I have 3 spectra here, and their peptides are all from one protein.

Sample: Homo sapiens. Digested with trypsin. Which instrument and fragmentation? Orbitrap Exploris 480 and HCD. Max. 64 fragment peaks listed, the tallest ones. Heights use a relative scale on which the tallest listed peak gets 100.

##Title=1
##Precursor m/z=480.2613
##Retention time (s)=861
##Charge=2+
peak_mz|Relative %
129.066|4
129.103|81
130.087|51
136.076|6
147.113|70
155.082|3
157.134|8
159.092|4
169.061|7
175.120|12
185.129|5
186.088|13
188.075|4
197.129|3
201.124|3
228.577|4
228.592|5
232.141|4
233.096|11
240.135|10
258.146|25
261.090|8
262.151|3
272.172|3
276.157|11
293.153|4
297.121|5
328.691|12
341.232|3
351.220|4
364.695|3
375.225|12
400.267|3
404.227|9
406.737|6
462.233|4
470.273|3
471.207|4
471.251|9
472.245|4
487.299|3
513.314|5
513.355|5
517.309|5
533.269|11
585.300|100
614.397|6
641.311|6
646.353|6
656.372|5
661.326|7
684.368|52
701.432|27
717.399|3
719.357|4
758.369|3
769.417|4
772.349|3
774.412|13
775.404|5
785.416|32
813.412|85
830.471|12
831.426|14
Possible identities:
1. ALREDVEK	0.99
Ion assignments:
147.113: y1+
276.157: y2+
375.225: y3+
775.404: y6+
185.129: b2+
341.232: b3+
470.273: b4+
585.300: b5+
293.153: b5++
684.368: b6+
813.412: b7+
129.103: y1-H2O+
130.087: y1-NH3+
258.146: y2-H2O+
472.245: y4-H2O+
758.369: y6-NH3+
157.134: a2+
656.372: a6+
785.416: a7+
Likely also present: MESTIKPR/2 at m/z 481.26, with y1+ 175.120, b2+ 261.090, y2+ 272.172, y3+ 400.267, y4+ 513.355, y5+ 614.397, y6+ 701.432, y7+ 830.471

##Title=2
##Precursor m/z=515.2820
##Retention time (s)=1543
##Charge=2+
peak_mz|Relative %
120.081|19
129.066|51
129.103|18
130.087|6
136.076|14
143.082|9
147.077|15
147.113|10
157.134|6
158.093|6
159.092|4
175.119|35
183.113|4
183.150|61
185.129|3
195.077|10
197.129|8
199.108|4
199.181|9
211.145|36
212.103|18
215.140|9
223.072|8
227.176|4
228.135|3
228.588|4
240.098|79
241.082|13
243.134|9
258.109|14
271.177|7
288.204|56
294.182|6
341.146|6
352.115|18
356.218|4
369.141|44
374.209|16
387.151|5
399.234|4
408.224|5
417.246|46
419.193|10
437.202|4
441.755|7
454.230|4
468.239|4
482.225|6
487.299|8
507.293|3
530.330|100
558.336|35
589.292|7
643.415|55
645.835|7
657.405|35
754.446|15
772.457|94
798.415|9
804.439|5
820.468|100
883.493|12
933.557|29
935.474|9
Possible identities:
1. EQEILELR	0.99
Ion assignments:
175.119: y1+
288.204: y2+
417.246: y3+
530.330: y4+
643.415: y5+
772.457: y6+
258.109: b2+
387.151: b3+
158.093: y1-NH3+
271.177: y2-NH3+
399.234: y3-H2O+
754.446: y6-H2O+
883.493: y7-NH3+
441.755: y7-H2O++
240.098: b2-H2O+
241.082: b2-NH3+
369.141: b3-H2O+
482.225: b4-H2O+
199.181: int. IL-CO
215.140: int. EI-CO
227.176: int. IL
243.134: int. EI
356.218: int. EIL
Likely also present: AALLNQHYQVNFK/3 at m/z 515.94, with b2+ 143.082, y1+ 147.113, y2+ 294.182, y3+ 408.224, y4+ 507.293, y6+ 798.415, y7+ 935.474

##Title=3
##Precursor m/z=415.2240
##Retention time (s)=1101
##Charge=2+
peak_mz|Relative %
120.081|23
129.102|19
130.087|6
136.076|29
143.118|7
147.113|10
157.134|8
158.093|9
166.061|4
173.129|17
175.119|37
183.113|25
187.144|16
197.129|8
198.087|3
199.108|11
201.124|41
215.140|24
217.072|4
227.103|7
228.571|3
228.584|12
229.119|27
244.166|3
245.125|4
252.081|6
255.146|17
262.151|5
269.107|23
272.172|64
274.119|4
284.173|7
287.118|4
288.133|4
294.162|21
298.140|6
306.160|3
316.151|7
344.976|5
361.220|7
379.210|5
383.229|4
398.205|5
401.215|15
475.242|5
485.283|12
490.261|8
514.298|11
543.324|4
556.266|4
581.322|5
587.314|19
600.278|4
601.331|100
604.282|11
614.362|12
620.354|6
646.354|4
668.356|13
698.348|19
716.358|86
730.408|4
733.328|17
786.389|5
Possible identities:
1. LDSLEPR	0.99
Ion assignments:
175.119: y1+
272.172: y2+
401.215: y3+
514.298: y4+
601.331: y5+
716.358: y6+
229.119: b2+
316.151: b3+
158.093: y1-NH3+
255.146: y2-NH3+
698.348: y6-H2O+
298.140: b3-H2O+
201.124: a2+
199.108: int. EP-CO
227.103: int. EP

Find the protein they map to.
Centrosome-associated protein CEP250 (CEP250, Q9BV73).